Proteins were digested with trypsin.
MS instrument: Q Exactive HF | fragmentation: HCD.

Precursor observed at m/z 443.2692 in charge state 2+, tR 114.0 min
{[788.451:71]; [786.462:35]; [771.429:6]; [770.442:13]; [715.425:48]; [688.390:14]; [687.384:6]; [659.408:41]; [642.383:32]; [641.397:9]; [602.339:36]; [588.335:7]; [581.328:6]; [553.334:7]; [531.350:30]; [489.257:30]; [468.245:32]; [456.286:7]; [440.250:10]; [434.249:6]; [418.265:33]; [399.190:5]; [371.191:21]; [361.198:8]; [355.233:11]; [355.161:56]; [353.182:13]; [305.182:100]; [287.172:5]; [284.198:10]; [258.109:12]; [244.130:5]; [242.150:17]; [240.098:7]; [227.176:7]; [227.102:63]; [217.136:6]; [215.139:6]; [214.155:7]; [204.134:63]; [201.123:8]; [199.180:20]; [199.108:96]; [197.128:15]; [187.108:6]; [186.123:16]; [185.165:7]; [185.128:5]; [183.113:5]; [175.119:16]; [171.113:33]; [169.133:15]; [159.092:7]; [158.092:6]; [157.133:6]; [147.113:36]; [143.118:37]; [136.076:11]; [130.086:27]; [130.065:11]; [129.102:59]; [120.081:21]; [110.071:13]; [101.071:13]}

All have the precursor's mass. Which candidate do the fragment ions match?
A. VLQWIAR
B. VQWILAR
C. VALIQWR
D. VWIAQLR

C, which is VALIQWR. The matched b and y ions number 2 for A, 2 for B, 8 for C and 2 for D.

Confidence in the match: 99%
Peak assignments:
y1+ +R: 175.119
y2+ +W: 361.198
y3+ +Q: 489.257
y4+ +I: 602.339
y5+ +L: 715.425
y6+ +A: 786.462
b2+ +VA: 171.113
b3+ +L: 284.198
y1-NH3+: 158.092
a2+: 143.118
imm(Q): 101.071
imm(W): 159.092